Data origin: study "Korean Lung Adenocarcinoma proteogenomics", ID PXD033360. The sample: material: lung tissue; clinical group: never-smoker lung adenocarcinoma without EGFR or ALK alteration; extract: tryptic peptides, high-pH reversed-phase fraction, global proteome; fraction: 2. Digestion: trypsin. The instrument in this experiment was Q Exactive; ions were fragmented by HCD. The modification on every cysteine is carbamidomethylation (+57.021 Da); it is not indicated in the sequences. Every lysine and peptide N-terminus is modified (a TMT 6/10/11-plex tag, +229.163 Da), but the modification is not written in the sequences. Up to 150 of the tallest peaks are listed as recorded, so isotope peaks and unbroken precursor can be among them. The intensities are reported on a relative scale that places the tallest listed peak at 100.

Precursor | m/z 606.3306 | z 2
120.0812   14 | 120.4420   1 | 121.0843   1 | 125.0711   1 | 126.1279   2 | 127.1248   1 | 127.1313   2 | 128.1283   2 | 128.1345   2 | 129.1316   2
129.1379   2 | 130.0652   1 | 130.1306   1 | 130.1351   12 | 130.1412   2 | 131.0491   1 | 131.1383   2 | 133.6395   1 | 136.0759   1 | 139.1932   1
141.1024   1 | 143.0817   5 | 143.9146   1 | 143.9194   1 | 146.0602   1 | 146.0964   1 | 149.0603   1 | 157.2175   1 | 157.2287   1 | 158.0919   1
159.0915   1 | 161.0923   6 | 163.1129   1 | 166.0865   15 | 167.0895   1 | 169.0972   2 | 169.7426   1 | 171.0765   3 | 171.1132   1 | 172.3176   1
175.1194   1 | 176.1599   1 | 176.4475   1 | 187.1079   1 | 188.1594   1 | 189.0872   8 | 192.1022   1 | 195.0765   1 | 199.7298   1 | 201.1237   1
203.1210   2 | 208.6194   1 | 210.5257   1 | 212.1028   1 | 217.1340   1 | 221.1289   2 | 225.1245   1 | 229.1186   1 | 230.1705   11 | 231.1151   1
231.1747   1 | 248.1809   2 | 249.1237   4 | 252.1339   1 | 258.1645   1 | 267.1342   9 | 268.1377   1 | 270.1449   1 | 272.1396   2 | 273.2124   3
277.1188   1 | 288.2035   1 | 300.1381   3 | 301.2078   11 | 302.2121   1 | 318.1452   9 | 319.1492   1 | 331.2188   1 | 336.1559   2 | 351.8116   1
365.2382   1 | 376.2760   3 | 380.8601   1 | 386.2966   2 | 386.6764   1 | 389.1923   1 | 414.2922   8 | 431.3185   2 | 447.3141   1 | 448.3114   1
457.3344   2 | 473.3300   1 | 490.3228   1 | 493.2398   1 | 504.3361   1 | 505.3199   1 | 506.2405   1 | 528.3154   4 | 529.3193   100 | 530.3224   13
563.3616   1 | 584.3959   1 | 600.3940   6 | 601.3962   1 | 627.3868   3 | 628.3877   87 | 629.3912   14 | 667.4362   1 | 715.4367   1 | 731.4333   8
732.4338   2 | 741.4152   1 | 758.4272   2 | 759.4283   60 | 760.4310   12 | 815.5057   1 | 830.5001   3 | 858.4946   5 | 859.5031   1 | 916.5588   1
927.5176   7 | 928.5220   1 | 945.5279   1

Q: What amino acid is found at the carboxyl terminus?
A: Phenylalanine, symbol F.

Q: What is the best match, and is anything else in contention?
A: ALDVMVSTF
Probability correct: 0.99
Next best: none found

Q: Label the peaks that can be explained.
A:
- Imm-F, 120.0812
- Imm-F M+1, 121.0843
- reporter, 126.1279
- reporter, 127.1248
- reporter, 127.1313
- reporter, 128.1283
- reporter, 128.1345
- reporter, 129.1316
- reporter, 129.1379
- reporter, 130.1306
- reporter, 130.1351
- reporter, 130.1412
- reporter, 131.1383
- int(ST-CO), 161.0923
- y1, 166.0865
- y1 M+1, 167.0895
- int(VS-H2O), 169.0972
- int(ST-H2O), 171.0765
- int(VS), 187.1079
- int(ST), 189.0872
- int(LD-CO), 201.1237
- int(VM-CO), 203.1210
- int(LD), 229.1186
- whole tag, 230.1705
- int(VM), 231.1151
- whole tag M+1, 231.1747
- y2-H2O, 249.1237
- y2, 267.1342
- y2 M+1, 268.1377
- a1, 273.2124
- b1, 301.2078
- b1 M+1, 302.2121
- y3-H2O, 336.1559
- a2, 386.2966
- b2, 414.2922
- b3, 529.3193
- b3 M+1, 530.3224
- a4, 600.3940
- a4 M+1, 601.3962
- b4, 628.3877
- b4 M+1, 629.3912
- a5, 731.4333
- a5 M+1, 732.4338
- b5-H2O, 741.4152
- b5, 759.4283
- b5 M+1, 760.4310
- a6, 830.5001
- b6, 858.4946
- b6 M+1, 859.5031
- b7-H2O, 927.5176
- b7-H2O M+1, 928.5220
- b7, 945.5279